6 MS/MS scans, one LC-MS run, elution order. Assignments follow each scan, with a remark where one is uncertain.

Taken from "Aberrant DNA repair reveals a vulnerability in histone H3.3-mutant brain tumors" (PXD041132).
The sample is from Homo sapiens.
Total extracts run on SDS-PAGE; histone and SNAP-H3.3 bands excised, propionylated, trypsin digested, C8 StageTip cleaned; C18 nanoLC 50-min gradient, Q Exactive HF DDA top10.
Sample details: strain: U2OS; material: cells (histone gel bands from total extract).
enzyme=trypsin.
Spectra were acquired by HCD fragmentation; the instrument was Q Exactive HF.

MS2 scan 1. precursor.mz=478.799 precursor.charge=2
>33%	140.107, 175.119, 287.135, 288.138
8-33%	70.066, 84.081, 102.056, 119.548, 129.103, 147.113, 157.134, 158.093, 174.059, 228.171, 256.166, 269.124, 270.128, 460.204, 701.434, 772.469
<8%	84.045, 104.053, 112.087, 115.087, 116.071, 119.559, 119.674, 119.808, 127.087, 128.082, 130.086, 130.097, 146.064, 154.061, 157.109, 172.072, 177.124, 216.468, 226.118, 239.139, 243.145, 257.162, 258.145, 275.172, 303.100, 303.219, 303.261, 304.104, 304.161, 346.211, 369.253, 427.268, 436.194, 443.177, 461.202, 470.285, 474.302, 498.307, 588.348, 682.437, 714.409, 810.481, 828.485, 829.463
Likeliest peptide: K[+56.0262]AINKAQK
Estimated confidence: good, 90%
Modifications: propionylation on K1; Explained intensity: 29%; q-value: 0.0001; Protein: Histone H2B type 1-M (H2BC14, Q99879); Taxon: Homo sapiens; Precursor neutral mass: 955.583 Da
Interpreted peaks: 147.113 y1, 275.172 y2, 346.211 y3, 474.302 y4, 588.348 y5, 701.434 y6, 772.469 y7, 256.166 b2, 369.253 b3, 682.437 b6, 810.481 b7, 129.103 y1-H2O, 130.086 y1-NH3, 257.162 y2-H2O, 258.145 y2-NH3, 239.139 b2-NH3, 157.134 a1, 228.171 a2, 470.285 precursor-NH3++, 427.268 internal-AINK, 84.045 immonium Q-NH3, 84.081 immonium K-NH3

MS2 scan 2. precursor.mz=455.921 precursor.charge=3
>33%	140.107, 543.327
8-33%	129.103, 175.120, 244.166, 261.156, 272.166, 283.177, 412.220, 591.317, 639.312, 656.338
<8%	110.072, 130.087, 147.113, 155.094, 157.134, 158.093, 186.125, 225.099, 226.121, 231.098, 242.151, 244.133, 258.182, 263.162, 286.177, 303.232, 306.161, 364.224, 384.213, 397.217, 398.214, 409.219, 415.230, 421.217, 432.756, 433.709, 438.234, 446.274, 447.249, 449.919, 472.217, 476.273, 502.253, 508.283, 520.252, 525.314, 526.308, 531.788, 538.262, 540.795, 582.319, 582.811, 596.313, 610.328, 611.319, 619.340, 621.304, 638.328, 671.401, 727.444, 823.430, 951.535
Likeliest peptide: K[+56.0262]TESHK[+56.0262]PGKNK
Estimated confidence: tentative, 45%
Other possibilities: [+56.0262]-KTESHK[+56.0262]PGKNK [tentative, 45%]
Localization is not certain.
Protein: Histone H2A type 2-B (H2AC21, Q8IUE6); Taxon: Homo sapiens; Precursor neutral mass: 1364.741 Da
Interpreted peaks, assuming the first: 147.113 y1, 261.156 y2, 446.274 y4, 543.327 y5, 272.166 y5++, 727.444 y6, 364.224 y6++, 432.756 y7++, 951.535 y8, 476.273 y8++, 540.795 y9++, 591.317 y10++, 286.177 b2, 502.253 b4, 639.312 b5, 823.430 b6, 412.220 b6++, 610.328 b10++, 129.103 y1-H2O, 130.087 y1-NH3, 244.133 y2-NH3, 531.788 y9-H2O++, 582.319 y10-H2O++, 582.811 y10-NH3++, 621.304 b5-H2O, 157.134 a1, 258.182 a2, 611.319 a5, 449.919 precursor-H2O+++, 186.125 internal-GK, 225.099 internal-SH, 231.098 internal-TE, 283.177 internal-PGK, 397.217 internal-PGKN, 409.219 internal-SHK[+56.0262], 538.262 internal-ESHK[+56.0262], 110.072 immonium H

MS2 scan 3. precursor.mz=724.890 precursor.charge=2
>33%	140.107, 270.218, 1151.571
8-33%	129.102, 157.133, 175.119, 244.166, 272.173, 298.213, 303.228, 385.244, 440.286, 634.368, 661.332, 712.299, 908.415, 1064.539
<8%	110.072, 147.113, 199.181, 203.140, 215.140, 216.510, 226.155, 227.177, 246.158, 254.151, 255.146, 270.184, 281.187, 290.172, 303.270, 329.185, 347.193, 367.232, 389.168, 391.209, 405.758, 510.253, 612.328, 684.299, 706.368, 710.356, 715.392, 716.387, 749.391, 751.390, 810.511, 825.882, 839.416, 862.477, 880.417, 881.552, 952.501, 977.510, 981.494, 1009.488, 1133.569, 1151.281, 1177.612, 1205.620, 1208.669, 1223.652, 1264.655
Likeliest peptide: K[+56.0262]ISSDLDGHPVPK
Estimated confidence: good, 90%
Modifications: propionylation on K1; Explained intensity: 53%; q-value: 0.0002; Protein: Transketolase (TKT, P29401); Taxon: Homo sapiens; Precursor neutral mass: 1447.765 Da
Interpreted peaks: 147.113 y1, 244.166 y2, 440.286 y4, 634.368 y6, 749.391 y7, 862.477 y8, 977.510 y9, 1064.539 y10, 1151.571 y11, 1264.655 y12, 298.213 b2, 385.244 b3, 1009.488 b9, 1205.620 b11, 129.102 y1-H2O, 226.155 y2-H2O, 1133.569 y11-H2O, 281.187 b2-NH3, 367.232 b3-H2O, 157.133 a1, 270.218 a2, 391.209 internal-GHPV, 110.072 immonium H

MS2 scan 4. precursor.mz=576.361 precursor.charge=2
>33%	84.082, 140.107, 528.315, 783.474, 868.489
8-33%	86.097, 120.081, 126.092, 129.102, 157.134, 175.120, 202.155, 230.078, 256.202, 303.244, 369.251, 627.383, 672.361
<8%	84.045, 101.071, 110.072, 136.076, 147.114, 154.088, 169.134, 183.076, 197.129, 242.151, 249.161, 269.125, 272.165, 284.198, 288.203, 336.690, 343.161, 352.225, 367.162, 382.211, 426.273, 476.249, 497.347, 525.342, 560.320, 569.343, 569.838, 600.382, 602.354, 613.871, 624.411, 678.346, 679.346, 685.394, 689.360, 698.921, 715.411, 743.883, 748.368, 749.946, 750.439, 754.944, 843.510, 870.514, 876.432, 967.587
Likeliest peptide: K[+56.0262]K[+56.0262]GVVPGGGLK
Estimated confidence: good, 90%
Modifications: propionylation on K1 and propionylation on K2; Explained intensity: 38%; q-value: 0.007; Protein: Eukaryotic translation initiation factor 3 subunit J (EIF3J, O75822); Taxon: Homo sapiens; Precursor neutral mass: 1150.707 Da
Interpreted peaks: 147.114 y1, 528.315 y6, 627.383 y7, 783.474 y9, 967.587 y10, 369.251 b2, 426.273 b3, 525.342 b4, 624.411 b5, 129.102 y1-H2O, 352.225 b2-NH3, 157.134 a1, 497.347 a4, 269.125 internal-PGGG, 382.211 internal-PGGGL, 84.082 immonium K-NH3, 86.097 immonium L/I

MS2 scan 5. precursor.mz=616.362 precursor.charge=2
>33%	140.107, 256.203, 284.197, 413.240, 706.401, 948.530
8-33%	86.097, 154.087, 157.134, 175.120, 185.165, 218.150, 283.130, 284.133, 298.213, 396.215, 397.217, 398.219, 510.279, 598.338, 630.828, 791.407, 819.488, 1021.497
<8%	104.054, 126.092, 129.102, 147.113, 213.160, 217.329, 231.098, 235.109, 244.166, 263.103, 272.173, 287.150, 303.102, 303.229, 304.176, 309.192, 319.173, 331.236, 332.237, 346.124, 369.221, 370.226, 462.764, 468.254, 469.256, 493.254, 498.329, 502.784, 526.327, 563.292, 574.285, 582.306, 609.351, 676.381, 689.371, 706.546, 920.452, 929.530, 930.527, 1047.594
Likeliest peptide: K[+56.0262]VELPVPTHR
Estimated confidence: good, 90%
Modifications: propionylation on K1; Explained intensity: 51%; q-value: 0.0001; Protein: Large ribosomal subunit protein uL4m (MRPL4, Q9BYD3); Taxon: Homo sapiens; Precursor neutral mass: 1230.709 Da
Interpreted peaks: 175.120 y1, 510.279 y4, 609.351 y5, 706.401 y6, 948.530 y8, 1047.594 y9, 284.197 b2, 413.240 b3, 526.327 b4, 493.254 y4-NH3, 689.371 y6-NH3, 930.527 y8-H2O, 396.215 b3-NH3, 157.134 a1, 256.203 a2, 498.329 a4, 86.097 immonium L/I

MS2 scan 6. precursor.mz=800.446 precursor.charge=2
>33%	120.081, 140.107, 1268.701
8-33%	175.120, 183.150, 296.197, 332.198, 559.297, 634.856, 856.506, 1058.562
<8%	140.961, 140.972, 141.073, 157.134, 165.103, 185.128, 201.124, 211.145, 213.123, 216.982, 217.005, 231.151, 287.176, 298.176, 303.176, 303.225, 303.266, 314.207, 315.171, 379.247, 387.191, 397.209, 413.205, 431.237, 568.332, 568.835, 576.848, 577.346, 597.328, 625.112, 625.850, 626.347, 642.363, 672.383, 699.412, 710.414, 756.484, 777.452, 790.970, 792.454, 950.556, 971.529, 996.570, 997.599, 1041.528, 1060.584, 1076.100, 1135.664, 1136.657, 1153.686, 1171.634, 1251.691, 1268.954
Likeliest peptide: FK[+56.0262]PLSDK[+56.0262]IQQQR
Estimated confidence: good, 90%
Modifications: propionylation on K2 and propionylation on K7; Explained intensity: 66%; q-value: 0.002; Protein: Replication factor C subunit 4 (RFC4, P35249); Taxon: Homo sapiens; Precursor neutral mass: 1598.877 Da
Interpreted peaks: 175.120 y1, 303.176 y2, 431.237 y3, 559.297 y4, 672.383 y5, 856.506 y6, 971.529 y7, 1058.562 y8, 1171.634 y9, 1268.701 y10, 634.856 y10++, 332.198 b2, 1041.528 y8-NH3, 625.850 y10-H2O++, 626.347 y10-NH3++, 315.171 b2-NH3, 183.150 internal-PL-CO, 201.124 internal-LS, 211.145 internal-PL, 298.176 internal-PLS, 387.191 internal-SDK[+56.0262], 413.205 internal-PLSD, 597.328 internal-PLSDK[+56.0262], 710.414 internal-PLSDK[+56.0262]I, 120.081 immonium F